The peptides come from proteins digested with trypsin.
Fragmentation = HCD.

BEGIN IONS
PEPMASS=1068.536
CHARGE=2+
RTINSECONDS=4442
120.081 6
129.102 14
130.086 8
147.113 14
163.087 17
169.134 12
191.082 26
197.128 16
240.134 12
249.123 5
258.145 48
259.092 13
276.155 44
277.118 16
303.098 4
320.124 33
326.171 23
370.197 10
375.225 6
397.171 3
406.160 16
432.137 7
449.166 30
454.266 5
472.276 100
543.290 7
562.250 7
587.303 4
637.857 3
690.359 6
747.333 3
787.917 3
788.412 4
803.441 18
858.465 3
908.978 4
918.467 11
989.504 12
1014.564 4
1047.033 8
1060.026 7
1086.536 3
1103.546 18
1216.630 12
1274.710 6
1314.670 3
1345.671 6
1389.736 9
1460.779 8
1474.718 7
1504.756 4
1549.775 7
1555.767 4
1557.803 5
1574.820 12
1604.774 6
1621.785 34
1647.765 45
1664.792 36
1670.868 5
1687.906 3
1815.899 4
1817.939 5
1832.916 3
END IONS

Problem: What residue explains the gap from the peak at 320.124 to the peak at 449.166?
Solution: Here the gap is 129.042, a match for glutamate (E) with its residue mass of 129.043.

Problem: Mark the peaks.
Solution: imm F (120.081) | y1-H2O (129.102) | y1-NH3 (130.086) | y1 (147.113) | a1 (163.087) | int(PV-CO) (169.134) | b1 (191.082) | int(PV) (197.128) | y2-H2O (258.145) | int(EE) (259.092) | y2 (276.155) | b2 (320.124) | int(LDP) (326.171) | y3 (375.225) | b3 (449.166) | y4-H2O (454.266) | y4 (472.276) | b4 (562.250) | y5 (587.303) | y11^2 (637.857) | b6 (747.333) | y14^2 (787.917) | y14^2 M+1 (788.412) | y8 (858.465) | y16^2 (908.978) | y9 (1014.564) | precursor-NH3^2 (1060.026) | y11 (1274.710) | y12 (1389.736) | y13 (1460.779) | b13 (1549.775) | y14-NH3 (1557.803) | y14 (1574.820) | b14-NH3 (1647.765) | b14 (1664.792) | y15-NH3 (1670.868) | y15 (1687.906)

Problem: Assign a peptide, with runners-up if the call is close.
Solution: [+43.0058]-FEELNADLFRGTLDPVEK, 99%

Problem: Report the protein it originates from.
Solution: Heat shock cognate 71 kDa protein (HSPA8, P11142), residues 302 to 319.